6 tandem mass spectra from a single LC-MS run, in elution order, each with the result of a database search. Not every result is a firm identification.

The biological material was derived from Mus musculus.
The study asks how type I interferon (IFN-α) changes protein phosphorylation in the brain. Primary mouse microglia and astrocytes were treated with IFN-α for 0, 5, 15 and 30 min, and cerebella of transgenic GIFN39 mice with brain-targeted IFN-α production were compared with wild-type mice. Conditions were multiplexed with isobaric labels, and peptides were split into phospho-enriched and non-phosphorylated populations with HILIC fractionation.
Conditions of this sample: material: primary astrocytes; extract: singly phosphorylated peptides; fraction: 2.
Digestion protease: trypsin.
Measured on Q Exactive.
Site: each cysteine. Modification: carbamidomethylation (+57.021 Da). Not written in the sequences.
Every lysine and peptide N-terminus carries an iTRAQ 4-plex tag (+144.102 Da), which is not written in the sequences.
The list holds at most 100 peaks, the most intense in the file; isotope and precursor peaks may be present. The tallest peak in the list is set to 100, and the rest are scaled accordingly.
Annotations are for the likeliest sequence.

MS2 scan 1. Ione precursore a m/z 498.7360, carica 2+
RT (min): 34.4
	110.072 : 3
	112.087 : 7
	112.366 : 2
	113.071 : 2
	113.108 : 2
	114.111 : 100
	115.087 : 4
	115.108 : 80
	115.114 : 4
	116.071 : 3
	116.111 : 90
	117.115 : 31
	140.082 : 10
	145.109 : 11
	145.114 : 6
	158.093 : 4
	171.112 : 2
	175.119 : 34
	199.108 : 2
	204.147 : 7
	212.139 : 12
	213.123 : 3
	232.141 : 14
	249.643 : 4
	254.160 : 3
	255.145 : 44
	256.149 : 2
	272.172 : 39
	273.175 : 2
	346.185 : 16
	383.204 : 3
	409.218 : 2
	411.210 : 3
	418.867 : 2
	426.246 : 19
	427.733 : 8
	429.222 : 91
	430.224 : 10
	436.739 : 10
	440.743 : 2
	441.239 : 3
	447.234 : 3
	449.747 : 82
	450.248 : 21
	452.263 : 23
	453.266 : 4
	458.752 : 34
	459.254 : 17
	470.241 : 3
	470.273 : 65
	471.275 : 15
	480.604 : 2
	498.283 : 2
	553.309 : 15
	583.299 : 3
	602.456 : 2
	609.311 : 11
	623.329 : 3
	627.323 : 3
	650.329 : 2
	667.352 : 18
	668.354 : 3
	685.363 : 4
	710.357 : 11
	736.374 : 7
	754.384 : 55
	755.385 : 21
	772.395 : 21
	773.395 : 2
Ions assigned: 175.119: y1 +R, 272.172: y2 +P, 470.273: y4 +PT, 232.141: b1 +S, 346.185: b2 +N, 158.093: y1-NH3, 254.160: y2-H2O, 255.145: y2-NH3, 452.263: y4-H2O, 553.309: y5-H3PO4, 667.352: y6-H3PO4, 429.222: b3-H3PO4, 627.323: b5-H3PO4, 204.147: a1, 449.747: prec-H3PO4 2+, 171.112: internal PT-CO, 199.108: internal PT, 112.087: imm R-NH3, 145.109: cleaved tag, 114.111: reporter ion, 115.108: reporter ion, 115.114: reporter ion, 116.111: reporter ion, 117.115: reporter ion, 256.149: y2-NH3 isotope, 273.175: y2 isotope, 430.224: b3-H3PO4 isotope, 450.248: prec-H3PO4 2+ isotope, 453.266: y4-H2O isotope, 471.275: y4 isotope, 668.354: y6-H3PO4 isotope
Rank 1: SNT(+79.97)PTPR
Confidence: moderate, 75%
Also possible: SNTPT(+79.97)PR, very low, 20%
Neutral mass: 995.457 Da

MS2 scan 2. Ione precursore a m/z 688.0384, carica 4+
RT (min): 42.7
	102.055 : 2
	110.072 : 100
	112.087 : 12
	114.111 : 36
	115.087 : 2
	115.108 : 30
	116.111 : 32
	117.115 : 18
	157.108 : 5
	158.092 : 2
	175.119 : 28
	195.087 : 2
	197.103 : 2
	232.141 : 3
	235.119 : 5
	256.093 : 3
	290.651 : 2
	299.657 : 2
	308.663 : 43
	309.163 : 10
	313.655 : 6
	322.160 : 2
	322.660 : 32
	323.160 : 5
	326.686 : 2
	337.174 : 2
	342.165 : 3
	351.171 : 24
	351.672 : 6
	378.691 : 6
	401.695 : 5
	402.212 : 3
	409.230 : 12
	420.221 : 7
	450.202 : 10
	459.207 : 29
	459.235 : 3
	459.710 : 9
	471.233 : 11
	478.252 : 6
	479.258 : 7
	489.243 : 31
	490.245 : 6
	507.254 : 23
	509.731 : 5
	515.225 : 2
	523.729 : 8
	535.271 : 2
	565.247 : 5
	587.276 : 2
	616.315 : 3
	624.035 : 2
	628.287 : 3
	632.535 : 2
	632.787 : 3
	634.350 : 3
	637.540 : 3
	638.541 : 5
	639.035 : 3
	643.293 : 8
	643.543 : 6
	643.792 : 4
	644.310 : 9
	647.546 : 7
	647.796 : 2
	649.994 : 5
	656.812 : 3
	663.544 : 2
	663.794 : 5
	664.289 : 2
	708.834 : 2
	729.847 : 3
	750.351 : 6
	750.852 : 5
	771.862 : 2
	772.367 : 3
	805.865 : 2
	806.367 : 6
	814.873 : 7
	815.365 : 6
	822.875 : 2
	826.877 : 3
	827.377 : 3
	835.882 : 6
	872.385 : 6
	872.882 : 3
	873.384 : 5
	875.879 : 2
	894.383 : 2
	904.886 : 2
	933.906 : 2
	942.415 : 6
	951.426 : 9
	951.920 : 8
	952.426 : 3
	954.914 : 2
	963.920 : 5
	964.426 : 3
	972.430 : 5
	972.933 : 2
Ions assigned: 175.119: y1 +R, 409.230: y3 +PH, 232.141: b1 +S, 420.221: b3 +TS, 507.254: b4 +S, 644.310: b5 +H, 322.660: b5 2+, 351.171: b6 2+ +G, 401.695: b7 2+ +T, 459.207: b8 2+ +D, 523.729: b9 2+ +E, 157.108: y1-H2O, 158.092: y1-NH3, 478.252: y4-H3PO4, 634.350: y5-H3PO4, 729.847: y12-H3PO4 2+, 402.212: b3-H2O, 489.243: b4-H2O, 313.655: b5-H2O 2+, 342.165: b6-H2O 2+, 450.202: b8-H2O 2+, 479.258: a4, 616.315: a5, 663.544: prec-H3PO4 4+, 195.087: internal HG, 235.119: internal PH, 102.055: imm E, 110.072: imm H, 112.087: imm R-NH3, 114.111: reporter ion, 115.108: reporter ion, 116.111: reporter ion, 117.115: reporter ion, 323.160: b5 2+ isotope, 351.672: b6 2+ isotope, 459.710: b8 2+ isotope, 490.245: b4-H2O isotope, 663.794: prec-H3PO4 4+ isotope
Rank 1: STSSHGTDEM(+15.99)ESSSYRDRS(+79.97)PHR
Confidence: very low, 30%
Also possible: STSSHGTDEM(+15.99)ESSS(+79.97)YRDRSPHR, very low, 20%; STSSHGTDEM(+15.99)ES(+79.97)SSYRDRSPHR, very low, 20%; STSSHGTDEM(+15.99)ESS(+79.97)SYRDRSPHR, very low, 20%
Protein match: PHD finger protein 6 (Phf6, Q9D4J7); Neutral mass: 2748.124 Da

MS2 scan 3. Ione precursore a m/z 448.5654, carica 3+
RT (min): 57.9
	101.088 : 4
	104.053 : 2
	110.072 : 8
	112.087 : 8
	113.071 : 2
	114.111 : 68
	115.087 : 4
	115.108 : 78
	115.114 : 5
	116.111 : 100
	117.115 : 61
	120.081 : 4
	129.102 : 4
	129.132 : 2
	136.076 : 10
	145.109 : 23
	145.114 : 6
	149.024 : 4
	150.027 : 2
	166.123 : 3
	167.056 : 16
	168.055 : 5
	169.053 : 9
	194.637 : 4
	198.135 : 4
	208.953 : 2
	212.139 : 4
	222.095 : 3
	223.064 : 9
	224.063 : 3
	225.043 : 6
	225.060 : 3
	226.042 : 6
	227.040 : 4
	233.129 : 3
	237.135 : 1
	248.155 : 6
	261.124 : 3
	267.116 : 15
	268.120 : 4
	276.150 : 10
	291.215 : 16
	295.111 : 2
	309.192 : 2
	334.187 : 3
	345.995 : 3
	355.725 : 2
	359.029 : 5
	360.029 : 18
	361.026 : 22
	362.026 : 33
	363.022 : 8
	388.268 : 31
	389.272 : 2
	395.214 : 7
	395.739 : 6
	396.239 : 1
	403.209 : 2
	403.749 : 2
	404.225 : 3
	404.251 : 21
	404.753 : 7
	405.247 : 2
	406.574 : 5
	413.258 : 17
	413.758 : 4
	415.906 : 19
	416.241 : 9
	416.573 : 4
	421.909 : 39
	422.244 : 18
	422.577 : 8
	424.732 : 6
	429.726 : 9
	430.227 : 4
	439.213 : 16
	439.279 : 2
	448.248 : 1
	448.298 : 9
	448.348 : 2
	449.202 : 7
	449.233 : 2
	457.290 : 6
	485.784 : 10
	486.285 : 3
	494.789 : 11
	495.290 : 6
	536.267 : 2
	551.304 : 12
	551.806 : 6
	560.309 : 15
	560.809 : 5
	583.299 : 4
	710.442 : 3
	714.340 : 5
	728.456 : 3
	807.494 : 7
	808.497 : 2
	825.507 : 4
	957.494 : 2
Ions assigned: 291.215: y1 +K, 388.268: y2 +P, 194.637: y2 2+, 276.150: b1 +M, 439.213: b2 +Y, 536.267: b3 +P, 395.214: b5 2+ +PR, 457.290: y3-H3PO4, 710.442: y5-H3PO4, 355.725: y5-H3PO4 2+, 807.494: y6-H3PO4, 404.251: y6-H3PO4 2+, 485.784: y7-H3PO4 2+, 429.726: b6-H3PO4 2+, 248.155: a1, 415.906: prec-H3PO4 3+, 104.053: imm M, 112.087: imm R-NH3, 136.076: imm Y, 145.109: cleaved tag, 114.111: reporter ion, 115.108: reporter ion, 115.114: reporter ion, 116.111: reporter ion, 117.115: reporter ion, 389.272: y2 isotope, 404.753: y6-H3PO4 2+ isotope, 416.241: prec-H3PO4 3+ isotope, 416.573: prec-H3PO4 3+ 2nd isotope, 430.227: b6-H3PO4 2+ isotope, 486.285: y7-H3PO4 2+ isotope, 808.497: y6-H3PO4 isotope
Rank 1: MYPPRS(+79.97)PK
Confidence: very high, 99%
Error: +2.3 ppm; Explained intensity: 55%; Protein match: Ataxin-2-like protein (Atxn2l, Q7TQH0); Neutral mass: 1342.674 Da

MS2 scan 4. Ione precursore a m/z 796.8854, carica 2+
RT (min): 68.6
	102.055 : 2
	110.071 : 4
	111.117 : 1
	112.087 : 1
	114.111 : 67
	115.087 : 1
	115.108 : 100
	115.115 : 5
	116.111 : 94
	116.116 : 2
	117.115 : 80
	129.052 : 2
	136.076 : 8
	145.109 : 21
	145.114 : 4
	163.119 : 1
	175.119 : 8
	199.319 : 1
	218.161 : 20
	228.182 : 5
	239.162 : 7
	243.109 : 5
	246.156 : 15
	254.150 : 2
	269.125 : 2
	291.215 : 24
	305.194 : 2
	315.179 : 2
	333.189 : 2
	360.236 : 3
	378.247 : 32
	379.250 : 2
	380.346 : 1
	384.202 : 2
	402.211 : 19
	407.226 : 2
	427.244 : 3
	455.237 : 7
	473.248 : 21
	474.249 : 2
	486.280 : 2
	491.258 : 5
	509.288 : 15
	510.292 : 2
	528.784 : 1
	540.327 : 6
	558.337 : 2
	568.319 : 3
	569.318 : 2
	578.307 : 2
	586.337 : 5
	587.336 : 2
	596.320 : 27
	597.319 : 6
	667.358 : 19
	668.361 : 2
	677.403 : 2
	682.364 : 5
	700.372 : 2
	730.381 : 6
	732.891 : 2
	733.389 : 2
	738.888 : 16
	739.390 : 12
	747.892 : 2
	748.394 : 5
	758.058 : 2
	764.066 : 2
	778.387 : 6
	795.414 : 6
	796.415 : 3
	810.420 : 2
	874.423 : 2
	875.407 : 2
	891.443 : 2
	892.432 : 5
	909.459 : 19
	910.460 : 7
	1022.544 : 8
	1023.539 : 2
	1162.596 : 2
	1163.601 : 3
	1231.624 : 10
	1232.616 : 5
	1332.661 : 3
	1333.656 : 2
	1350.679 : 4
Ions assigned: 291.215: y1 +K, 378.247: y2 +S, 509.288: y3 +M, 596.320: y4 +S, 667.358: y5 +A, 909.459: y7 +NQ, 455.237: y7 2+, 1022.544: y8 +I, 246.156: b1 +T, 333.189: b2 +S, 360.236: y2-H2O, 578.307: y4-H2O, 778.387: y6-NH3, 891.443: y7-H2O, 892.432: y7-NH3, 1162.596: y10-H3PO4, 315.179: b2-H2O, 402.211: b3-H3PO4, 473.248: b4-H3PO4, 586.337: b5-H3PO4, 700.372: b6-H3PO4, 218.161: a1, 305.194: a2, 747.892: prec-H3PO4 2+, 243.109: internal NQ, 145.109: cleaved tag, 114.111: reporter ion, 115.108: reporter ion, 115.115: reporter ion, 116.111: reporter ion, 116.116: reporter ion, 117.115: reporter ion, 379.250: y2 isotope, 474.249: b4-H3PO4 isotope, 510.292: y3 isotope, 587.336: b5-H3PO4 isotope, 597.319: y4 isotope, 668.361: y5 isotope, 910.460: y7 isotope, 1023.539: y8 isotope, 1163.601: y10-H3PO4 isotope
Rank 1: TSS(+79.97)AINQASMSK
Confidence: very high, 98%
Error: +2.6 ppm; Explained intensity: 80%; Protein match: Junctional cadherin 5-associated protein (Jcad, Q5DTX6); Neutral mass: 1591.756 Da

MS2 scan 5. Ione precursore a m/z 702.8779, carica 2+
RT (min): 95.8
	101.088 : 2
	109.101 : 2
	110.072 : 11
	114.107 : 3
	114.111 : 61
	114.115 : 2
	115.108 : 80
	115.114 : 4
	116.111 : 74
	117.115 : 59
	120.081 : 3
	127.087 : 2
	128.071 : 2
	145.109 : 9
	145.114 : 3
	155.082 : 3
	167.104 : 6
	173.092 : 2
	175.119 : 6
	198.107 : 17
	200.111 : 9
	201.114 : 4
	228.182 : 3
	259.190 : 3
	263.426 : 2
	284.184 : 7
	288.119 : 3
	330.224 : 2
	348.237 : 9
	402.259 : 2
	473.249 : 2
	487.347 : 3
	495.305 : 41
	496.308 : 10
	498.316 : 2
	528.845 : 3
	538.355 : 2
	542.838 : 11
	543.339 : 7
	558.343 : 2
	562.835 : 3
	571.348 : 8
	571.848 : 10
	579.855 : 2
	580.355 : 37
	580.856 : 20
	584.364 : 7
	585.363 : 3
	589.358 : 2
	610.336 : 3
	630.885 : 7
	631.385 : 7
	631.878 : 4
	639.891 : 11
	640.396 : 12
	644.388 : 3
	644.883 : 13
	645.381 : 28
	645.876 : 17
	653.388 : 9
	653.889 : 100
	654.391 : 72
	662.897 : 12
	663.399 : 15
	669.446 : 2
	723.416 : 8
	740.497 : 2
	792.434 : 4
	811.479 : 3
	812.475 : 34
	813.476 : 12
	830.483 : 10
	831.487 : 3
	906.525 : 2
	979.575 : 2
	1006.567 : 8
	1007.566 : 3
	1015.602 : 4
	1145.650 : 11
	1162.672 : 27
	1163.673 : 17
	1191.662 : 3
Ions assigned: 495.305: y3 +KGF, 610.336: y4 +D, 723.416: y5 +I, 402.259: b2 +RT, 792.434: y6-H3PO4, 1006.567: y8-H3PO4, 498.316: b3-NH3, 584.364: b4-H3PO4, 812.475: b6-H3PO4, 542.838: b7-H3PO4 2+, 571.348: b8-H3PO4 2+, 487.347: a3, 653.889: prec-H3PO4 2+, 330.224: internal KG, 120.081: imm F, 145.109: cleaved tag, 114.107: reporter ion, 114.111: reporter ion, 114.115: reporter ion, 115.108: reporter ion, 115.114: reporter ion, 116.111: reporter ion, 117.115: reporter ion, 496.308: y3 isotope, 543.339: b7-H3PO4 2+ isotope, 571.848: b8-H3PO4 2+ isotope, 585.363: b4-H3PO4 isotope, 654.391: prec-H3PO4 2+ isotope, 813.476: b6-H3PO4 isotope, 1007.566: y8-H3PO4 isotope
Rank 1: RTLS(+79.97)IDKGF
Confidence: very high, 99%
Error: -0.4 ppm; Explained intensity: 62%; Protein match: ATP-dependent 6-phosphofructokinase, liver type (Pfkl, P12382); Neutral mass: 1403.741 Da

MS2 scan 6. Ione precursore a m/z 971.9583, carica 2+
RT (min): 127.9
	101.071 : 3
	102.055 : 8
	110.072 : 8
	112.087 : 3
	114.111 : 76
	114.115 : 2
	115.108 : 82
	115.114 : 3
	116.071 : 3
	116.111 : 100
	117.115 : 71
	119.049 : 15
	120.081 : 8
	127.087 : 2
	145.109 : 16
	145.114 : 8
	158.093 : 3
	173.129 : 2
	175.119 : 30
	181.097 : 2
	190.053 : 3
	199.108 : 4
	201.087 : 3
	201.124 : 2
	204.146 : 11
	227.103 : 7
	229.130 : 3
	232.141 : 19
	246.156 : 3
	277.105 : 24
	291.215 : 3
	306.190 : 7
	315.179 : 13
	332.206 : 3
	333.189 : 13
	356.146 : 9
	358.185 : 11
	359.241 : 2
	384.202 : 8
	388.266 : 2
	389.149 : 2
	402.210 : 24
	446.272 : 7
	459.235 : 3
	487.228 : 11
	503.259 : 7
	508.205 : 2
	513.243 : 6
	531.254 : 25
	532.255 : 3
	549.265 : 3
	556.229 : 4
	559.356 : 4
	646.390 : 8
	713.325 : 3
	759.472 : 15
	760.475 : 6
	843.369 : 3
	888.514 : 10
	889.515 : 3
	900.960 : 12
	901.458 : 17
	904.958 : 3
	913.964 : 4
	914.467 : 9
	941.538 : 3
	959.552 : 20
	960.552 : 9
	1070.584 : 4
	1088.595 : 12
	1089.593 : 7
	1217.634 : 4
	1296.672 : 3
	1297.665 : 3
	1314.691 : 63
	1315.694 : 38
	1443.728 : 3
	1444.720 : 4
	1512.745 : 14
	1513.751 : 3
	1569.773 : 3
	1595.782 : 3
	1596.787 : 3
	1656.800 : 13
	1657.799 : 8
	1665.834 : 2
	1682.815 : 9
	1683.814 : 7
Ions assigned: 175.119: y1 +R, 246.156: y2 +A, 359.241: y3 +L, 446.272: y4 +S, 559.356: y5 +L, 646.390: y6 +S, 759.472: y7 +L, 888.514: y8 +E, 959.552: y9 +A, 1088.595: y10 +E, 1217.634: y11 +E, 1314.691: y12 +P, 1443.728: y13 +E, 232.141: b1 +S, 333.189: b2 +T, 158.093: y1-NH3, 229.130: y2-NH3, 941.538: y9-H2O, 1070.584: y10-H2O, 1296.672: y12-H2O, 1512.745: y14-H3PO4, 315.179: b2-H2O, 402.210: b3-H3PO4, 531.254: b4-H3PO4, 204.146: a1, 173.129: internal LS-CO, 199.108: internal EP-CO, 201.087: internal EA, 201.124: internal LS, 227.103: internal EP, 356.146: internal EPE, 556.229: internal PEEAE, 102.055: imm E, 112.087: imm R-NH3, 145.109: cleaved tag, 114.111: reporter ion, 114.115: reporter ion, 115.108: reporter ion, 115.114: reporter ion, 116.111: reporter ion, 117.115: reporter ion, 532.255: b4-H3PO4 isotope, 760.475: y7 isotope, 889.515: y8 isotope, 960.552: y9 isotope, 1089.593: y10 isotope, 1297.665: y12-H2O isotope, 1315.694: y12 isotope, 1444.720: y13 isotope, 1513.751: y14-H3PO4 isotope
Rank 1: STS(+79.97)EPEEAELSLSLAR
Confidence: very high, 99%
Error: -1.7 ppm; Explained intensity: 76%; Protein match: LysM and putative peptidoglycan-binding domain-containing protein 2 (Lysmd2, Q9D7V2); Neutral mass: 1941.902 Da